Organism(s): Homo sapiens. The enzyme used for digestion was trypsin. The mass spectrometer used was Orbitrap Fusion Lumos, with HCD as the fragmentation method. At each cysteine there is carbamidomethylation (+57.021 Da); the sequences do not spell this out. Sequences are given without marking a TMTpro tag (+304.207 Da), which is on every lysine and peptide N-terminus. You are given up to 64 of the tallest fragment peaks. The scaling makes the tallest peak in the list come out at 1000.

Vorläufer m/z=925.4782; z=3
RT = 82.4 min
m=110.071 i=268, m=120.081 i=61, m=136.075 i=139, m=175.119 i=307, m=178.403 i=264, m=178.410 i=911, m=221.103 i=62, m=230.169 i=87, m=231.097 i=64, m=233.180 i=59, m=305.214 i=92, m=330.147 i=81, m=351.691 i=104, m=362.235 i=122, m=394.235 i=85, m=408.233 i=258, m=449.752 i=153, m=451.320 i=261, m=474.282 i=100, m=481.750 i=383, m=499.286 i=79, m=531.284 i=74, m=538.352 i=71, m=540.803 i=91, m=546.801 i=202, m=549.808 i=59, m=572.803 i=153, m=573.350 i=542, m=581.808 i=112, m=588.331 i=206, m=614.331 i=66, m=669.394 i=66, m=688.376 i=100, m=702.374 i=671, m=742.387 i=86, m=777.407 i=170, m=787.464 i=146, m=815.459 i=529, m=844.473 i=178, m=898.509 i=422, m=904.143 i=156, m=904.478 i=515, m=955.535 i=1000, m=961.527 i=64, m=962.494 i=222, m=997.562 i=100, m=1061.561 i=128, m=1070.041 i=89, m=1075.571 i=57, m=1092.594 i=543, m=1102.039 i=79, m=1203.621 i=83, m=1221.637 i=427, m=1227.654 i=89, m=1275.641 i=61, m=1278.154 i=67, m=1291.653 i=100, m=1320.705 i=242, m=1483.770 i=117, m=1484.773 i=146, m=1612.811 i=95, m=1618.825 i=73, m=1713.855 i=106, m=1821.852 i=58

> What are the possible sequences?
GPENIM(+15.99)VTEYVEHGPLDVWLR (99%)

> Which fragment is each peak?
ion	m/z
immonium H	110.071
immonium Y	136.075
y1+	175.119
int TE	231.097
intact tag	305.214
b1+	362.235
y3+	474.282
y9++	546.801
y4+	573.350
b3+	588.331
y5+	688.376
b4+	702.374
y12++	742.387
a5+	787.464
b5+	815.459
y7+	898.509
precursor-CH4SO+++	904.143
y8+	955.535
b6+	962.494
b7-CH4SO+	997.562
b7+	1061.561
y9-NH3+	1075.571
y9+	1092.594
y10-H2O+	1203.621
y10+	1221.637
b9-CH4SO+	1227.654
b9+	1291.653
y11+	1320.705
y12+	1483.770
y12+ 13C	1484.773
y13+	1612.811
b12-CH4SO+	1618.825
y14+	1713.855

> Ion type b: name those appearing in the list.
b1, b3, b4, b5, b6, b7 and b9.